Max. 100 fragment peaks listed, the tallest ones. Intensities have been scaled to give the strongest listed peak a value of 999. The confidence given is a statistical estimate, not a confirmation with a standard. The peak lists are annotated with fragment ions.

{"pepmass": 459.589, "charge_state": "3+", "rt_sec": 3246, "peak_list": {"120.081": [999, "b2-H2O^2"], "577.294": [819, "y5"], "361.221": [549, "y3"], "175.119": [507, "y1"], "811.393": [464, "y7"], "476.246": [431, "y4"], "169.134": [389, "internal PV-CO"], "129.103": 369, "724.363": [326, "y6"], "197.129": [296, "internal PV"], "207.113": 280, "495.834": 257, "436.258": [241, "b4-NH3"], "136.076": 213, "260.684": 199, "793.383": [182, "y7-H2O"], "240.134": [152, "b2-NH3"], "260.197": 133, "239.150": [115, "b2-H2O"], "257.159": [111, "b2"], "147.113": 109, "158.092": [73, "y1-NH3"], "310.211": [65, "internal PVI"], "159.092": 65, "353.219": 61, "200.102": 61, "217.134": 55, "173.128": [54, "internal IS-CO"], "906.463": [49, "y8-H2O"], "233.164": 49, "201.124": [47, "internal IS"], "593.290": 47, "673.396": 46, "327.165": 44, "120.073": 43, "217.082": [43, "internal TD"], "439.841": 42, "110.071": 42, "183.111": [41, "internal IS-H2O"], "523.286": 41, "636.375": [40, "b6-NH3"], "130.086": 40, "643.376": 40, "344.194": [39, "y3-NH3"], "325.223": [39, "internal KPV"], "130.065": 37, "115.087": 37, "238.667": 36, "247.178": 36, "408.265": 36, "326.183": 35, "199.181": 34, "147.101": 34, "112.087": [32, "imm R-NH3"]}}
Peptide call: QKPVISFTDSVR (0.99)
Modified residues: none
Formula: C61H101N17O19
Matched intensity: 71%
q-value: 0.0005
Order not shown by the fragments: Q1-K2, P3-I5, S10-V11

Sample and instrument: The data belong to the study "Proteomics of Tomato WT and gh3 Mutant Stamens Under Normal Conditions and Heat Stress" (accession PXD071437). Organism: Solanum lycopersicum. Proteomes of tomato Micro-Tom wild type and gh3 mutant stamens are compared. Stamens from 10 mm buds were sampled under normal conditions and after 5 days of heat stress. The design tests genotype and heat effects. Sample details: strain: Micro-Tom; material: stamens from 10 mm floral buds. The proteins had been digested by trypsin. Instrument | Q Exactive.